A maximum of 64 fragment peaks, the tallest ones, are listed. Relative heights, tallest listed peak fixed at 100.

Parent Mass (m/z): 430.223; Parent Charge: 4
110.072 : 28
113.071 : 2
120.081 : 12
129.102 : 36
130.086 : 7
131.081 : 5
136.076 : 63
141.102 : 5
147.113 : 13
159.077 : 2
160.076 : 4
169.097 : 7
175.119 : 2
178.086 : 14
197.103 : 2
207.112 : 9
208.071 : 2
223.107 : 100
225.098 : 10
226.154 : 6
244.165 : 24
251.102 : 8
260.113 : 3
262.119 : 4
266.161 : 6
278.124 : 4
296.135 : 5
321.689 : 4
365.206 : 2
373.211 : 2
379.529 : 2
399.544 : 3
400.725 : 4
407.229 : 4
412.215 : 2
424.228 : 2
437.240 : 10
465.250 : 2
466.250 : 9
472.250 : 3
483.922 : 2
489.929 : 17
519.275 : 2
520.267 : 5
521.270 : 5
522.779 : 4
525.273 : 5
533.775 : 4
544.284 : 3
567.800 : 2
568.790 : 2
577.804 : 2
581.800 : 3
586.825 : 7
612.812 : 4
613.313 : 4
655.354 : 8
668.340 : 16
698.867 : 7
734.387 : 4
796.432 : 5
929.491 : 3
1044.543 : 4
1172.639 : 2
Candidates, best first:
#1 SYASHKTFKFNYPK | 0.99
Share of listed intensity explained: 81% | Backbone bonds with an ion: 13 of 13 | Measured neutral mass: 1716.863 Da
Annotation: imm. H (110.072), imm. F (120.081), y1-H2O+ (129.102), y1-NH3+ (130.086), int. AS-CO (131.081), imm. Y (136.076), y1+ (147.113), int. AS (159.077), int. SH-CO (197.103), a2+ (223.107), int. SH (225.098), y2-H2O+ (226.154), y2+ (244.165), b2+ (251.102), int. FN (262.119), int. HK (266.161), int. ASH-H2O (278.124), int. ASH (296.135), y3+ (407.229), int. ASHK (424.228), y10+++ (437.240), y11+++ (466.250), y7++ (472.250), y12+++ (489.929), y4+ (521.270), y8++ (522.779), y13+++ (544.284), y9++ (586.825), y10++ (655.354), y5+ (668.340), y11++ (698.867), y12++ (734.387), y6+ (796.432), y8+ (1044.543), y9+ (1172.639)

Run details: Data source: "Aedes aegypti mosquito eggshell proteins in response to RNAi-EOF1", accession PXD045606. This sample is of Aedes aegypti aegypti origin. Eggshells enriched by Dounce homogenization and filtration, extracted in 6 M guanidine HCl, ethanol precipitated, run 1 cm into SDS-PAGE gel, in-gel trypsin/LysC digestion, Q Exactive Plus nanoESI LC-MS/MS. Conditions of this sample: material: eggshell from mature ovarian follicles; extract: 6 M guanidine hydrochloride extraction, gel band; time: 4 days after blood meal. The enzyme used for digestion was trypsin. The instrument was Q Exactive Plus.